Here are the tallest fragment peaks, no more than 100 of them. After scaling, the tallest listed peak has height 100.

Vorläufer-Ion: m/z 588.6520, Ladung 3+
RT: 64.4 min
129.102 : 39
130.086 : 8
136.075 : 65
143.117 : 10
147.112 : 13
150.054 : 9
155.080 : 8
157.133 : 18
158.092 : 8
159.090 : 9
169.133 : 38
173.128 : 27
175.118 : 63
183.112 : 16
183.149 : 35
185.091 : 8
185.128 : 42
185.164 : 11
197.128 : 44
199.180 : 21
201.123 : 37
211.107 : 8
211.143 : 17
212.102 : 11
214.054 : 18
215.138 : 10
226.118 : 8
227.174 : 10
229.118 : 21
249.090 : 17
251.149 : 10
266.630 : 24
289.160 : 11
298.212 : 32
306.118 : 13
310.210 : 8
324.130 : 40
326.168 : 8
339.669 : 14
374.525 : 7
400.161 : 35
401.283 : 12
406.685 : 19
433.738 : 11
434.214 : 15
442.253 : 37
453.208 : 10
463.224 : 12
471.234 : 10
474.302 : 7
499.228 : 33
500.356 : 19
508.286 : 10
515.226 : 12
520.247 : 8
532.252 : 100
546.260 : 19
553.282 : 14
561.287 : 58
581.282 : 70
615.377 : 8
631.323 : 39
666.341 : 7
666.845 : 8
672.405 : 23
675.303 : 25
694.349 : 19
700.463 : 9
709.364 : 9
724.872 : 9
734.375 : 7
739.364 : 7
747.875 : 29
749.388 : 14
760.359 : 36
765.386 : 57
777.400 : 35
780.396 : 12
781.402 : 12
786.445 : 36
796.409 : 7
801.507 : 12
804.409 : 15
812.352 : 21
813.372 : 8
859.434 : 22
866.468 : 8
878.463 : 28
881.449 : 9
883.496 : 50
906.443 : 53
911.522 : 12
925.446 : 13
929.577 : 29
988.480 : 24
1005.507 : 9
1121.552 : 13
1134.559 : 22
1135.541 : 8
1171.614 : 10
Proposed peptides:
1) FDHVPLATPNGDVLIR, very high
PTMs: none | Theoretical neutral mass: 1762.9366 Da | Precursor mass error: -1.4 ppm | Matched intensity: 18% | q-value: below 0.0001 | From protein: ATP-binding cassette sub-family D member 3 (ABCD3, P28288) | Residues: 442-457 | Observed mass: 1762.934 Da
Annotated peaks:
175.12  y(1)
883.50  y(8)
442.25  y(8)^2
786.45  y(7)
400.16  b(3)
499.23  b(4)
672.41  y(6)
500.36  y(4)
401.28  y(3)
780.40  b(7)
433.74  y(8)-17^2
471.23  a(4)
709.36  b(6)
881.45  b(8)
866.47  y(8)-17
615.38  y(5)
158.09  y(1)-17
Another precursor seems to contribute: EGHPVYPQLRPGYIPIPVLHEGAENR (5+, m/z 588.51): y(2) 289.16, b(3) 324.13, b(5) 520.25, y(5) 546.26, y(6) 675.30, y(8) 925.45

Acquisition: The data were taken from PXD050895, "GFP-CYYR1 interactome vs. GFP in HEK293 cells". The sample was prepared from Homo sapiens. Experimental condition: strain: HEK293; material: cell lysate; extract: GFP-Trap affinity pull-down. Proteins were digested with trypsin. Instrument: Q Exactive HF-X (fragmentation by HCD).